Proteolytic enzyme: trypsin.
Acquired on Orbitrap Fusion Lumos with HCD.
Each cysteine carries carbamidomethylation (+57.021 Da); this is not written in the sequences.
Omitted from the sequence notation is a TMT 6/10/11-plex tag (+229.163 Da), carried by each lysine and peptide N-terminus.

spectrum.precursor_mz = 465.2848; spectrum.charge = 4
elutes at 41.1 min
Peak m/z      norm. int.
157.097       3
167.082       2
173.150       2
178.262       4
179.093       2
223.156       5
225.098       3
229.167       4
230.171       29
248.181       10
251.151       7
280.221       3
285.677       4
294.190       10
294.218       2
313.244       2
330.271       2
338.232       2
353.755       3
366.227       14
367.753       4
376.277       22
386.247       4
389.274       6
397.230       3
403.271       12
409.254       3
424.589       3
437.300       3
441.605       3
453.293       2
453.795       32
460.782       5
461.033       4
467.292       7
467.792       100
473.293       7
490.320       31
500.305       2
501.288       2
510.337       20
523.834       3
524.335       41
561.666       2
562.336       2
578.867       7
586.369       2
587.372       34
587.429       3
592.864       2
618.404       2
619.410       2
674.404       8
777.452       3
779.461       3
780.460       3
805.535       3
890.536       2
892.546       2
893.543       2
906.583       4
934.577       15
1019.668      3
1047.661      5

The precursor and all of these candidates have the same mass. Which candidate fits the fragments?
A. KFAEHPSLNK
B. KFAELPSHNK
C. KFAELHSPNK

C fits best. Matches among the b and y ions: 9 for A, 11 for B and 16 for C.

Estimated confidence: 99%
Assignments: internal LH-CO = 223.156; internal HS = 225.098; intact tag = 230.171; internal LH = 251.151; y3-NH3^2 = 285.677; y3^2 = 294.190; b1^2 = 294.218; b2^2 = 367.753; y1 = 376.277; y5-H2O^2 = 397.230; b3^2 = 403.271; b7^3 = 424.589; p-H2O^4 = 460.782; p-NH3^4 = 461.033; b4^2 = 467.792; y2-NH3 = 473.293; y2 = 490.320; b5^2 = 524.335; y3 = 587.372; b1 = 587.429; b6^2 = 592.864; y4 = 674.404; b3 = 805.535; a4 = 906.583; b4 = 934.577; a5 = 1019.668; b5 = 1047.661